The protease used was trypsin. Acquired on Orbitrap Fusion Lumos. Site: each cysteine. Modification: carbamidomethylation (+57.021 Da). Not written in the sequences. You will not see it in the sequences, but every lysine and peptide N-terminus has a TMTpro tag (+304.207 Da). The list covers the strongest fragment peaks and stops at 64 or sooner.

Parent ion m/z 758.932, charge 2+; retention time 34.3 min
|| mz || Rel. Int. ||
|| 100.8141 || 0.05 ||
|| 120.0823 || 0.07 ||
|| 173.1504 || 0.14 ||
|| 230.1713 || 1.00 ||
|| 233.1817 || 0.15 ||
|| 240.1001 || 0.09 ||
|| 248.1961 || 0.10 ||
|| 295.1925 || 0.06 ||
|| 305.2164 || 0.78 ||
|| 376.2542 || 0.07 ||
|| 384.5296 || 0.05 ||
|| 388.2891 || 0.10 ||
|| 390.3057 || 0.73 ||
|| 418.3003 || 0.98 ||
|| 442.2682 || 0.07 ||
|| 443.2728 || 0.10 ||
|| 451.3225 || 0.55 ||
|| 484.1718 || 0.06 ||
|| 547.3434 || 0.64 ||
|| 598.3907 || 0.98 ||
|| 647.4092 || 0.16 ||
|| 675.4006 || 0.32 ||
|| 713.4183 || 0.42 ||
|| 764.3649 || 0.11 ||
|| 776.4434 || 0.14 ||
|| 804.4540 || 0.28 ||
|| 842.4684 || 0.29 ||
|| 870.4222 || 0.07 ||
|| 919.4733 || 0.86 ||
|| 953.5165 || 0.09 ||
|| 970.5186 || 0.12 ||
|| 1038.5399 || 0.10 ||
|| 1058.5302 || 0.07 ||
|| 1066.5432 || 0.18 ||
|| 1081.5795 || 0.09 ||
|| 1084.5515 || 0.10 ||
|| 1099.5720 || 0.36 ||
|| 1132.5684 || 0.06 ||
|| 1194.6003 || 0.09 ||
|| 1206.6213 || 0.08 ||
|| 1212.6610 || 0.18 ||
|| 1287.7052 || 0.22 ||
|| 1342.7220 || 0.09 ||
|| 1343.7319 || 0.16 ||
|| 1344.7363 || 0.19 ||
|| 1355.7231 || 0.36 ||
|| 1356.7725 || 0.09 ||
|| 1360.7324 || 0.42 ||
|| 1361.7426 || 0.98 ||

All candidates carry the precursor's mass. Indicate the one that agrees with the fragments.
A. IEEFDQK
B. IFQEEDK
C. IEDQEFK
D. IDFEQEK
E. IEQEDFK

IEQEDFK (E). In terms of matched b and y ions, the counts are 6 for A, 4 for B, 8 for C, 4 for D and 11 for E.

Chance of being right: 99%
Assigned peaks:
451.3225	y1
598.3907	y2
713.4183	y3
842.4684	y4
970.5186	y5
1099.5720	y6
418.3003	b1
547.3434	b2
675.4006	b3
919.4733	b5
1066.5432	b6
390.3057	a1
647.4092	a3
120.0823	imm(F)
305.2164	cleaved tag